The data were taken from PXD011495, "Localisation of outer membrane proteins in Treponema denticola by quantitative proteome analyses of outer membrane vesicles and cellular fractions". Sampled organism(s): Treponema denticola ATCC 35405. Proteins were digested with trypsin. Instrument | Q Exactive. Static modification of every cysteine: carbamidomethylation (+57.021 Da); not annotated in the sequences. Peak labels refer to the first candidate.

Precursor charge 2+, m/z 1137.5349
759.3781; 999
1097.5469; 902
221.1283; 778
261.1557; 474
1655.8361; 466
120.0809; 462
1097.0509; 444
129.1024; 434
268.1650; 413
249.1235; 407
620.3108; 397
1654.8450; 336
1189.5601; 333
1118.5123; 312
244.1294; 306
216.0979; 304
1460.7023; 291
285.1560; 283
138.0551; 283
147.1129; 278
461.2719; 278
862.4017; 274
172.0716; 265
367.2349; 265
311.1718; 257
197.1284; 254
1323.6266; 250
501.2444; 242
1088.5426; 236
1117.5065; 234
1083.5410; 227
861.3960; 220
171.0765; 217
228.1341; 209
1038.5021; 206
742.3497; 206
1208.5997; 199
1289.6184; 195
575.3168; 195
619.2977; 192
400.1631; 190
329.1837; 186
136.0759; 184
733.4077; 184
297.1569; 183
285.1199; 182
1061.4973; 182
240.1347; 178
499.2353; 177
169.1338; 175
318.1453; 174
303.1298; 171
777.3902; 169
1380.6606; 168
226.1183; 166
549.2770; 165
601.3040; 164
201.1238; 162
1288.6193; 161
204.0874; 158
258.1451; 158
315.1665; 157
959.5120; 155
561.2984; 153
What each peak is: 120.0809 F immonium | 129.1024 y1-H2O | 147.1129 y1 | 221.1283 a2 | 244.1294 y2-NH3 | 249.1235 b2 | 261.1557 y2 | 285.1199 int(STN-H2O) | 285.1560 int(GIN) | 297.1569 int(NTV-H2O) | 303.1298 int(STN) | 311.1718 int(TNL-H2O) | 315.1665 int(NTV) | 318.1453 b3-H2O | 329.1837 int(TNL) | 461.2719 y4 | 575.3168 y5 | 759.3781 y6-H2O | 777.3902 y6 | 1038.5021 y8 | 1208.5997 y10 | 1323.6266 y11 | 1380.6606 y12
Proposed sequence: TFSTNLTEGDGINFW[+15.9949]NTVNK - probable
Modifications: oxidation on W15
Cleavages seen: 10 of 19
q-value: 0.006
Protein: Outer membrane protein beta-barrel domain-containing protein (TDE_2508, Q73JV3)